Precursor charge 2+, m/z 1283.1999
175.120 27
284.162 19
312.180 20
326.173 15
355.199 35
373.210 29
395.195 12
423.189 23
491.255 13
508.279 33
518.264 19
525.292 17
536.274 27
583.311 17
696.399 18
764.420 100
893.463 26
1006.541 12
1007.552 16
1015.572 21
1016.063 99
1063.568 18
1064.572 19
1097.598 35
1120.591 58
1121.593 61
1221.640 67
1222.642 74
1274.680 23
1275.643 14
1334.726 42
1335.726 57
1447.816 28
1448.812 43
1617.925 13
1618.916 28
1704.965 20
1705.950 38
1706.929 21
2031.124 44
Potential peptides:
1. LSTAYPDISGLLLTGGLEPAANVHR (99%)
Explained intensity: 71% | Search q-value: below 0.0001 | Observed mass: 2564.385 Da | Residues the ladder does not order: L1-A4, P6-S9, G10-L11, P19-A21, N22-V23
Fragment ions:
y7: 764.42
y12 iso1: 1222.64
y12: 1221.64
y11 iso1: 1121.59
y11: 1120.59
y13 iso1: 1335.73
y14 iso1: 1448.81
y13: 1334.73
b4-18: 355.20
a5: 508.28
b4: 373.21
y14: 1447.82
y1: 175.12
b5: 536.27
y8: 893.46
internal-STAY: 423.19
p-17(2+): 1274.68
y2: 312.18
b3-18: 284.16
y10 iso1: 1064.57
b5-18: 518.26
y10: 1063.57
y4: 525.29
internal-PDISGL: 583.31
internal-PDI: 326.17
y16: 1617.93
y9: 1006.54

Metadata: Species in the dataset: Nitratidesulfovibrio vulgaris str. Hildenborough and Methanococcus maripaludis S2. Proteins were cut into peptides with trypsin. Spectra were recorded on Orbitrap Exploris 480 using HCD fragmentation.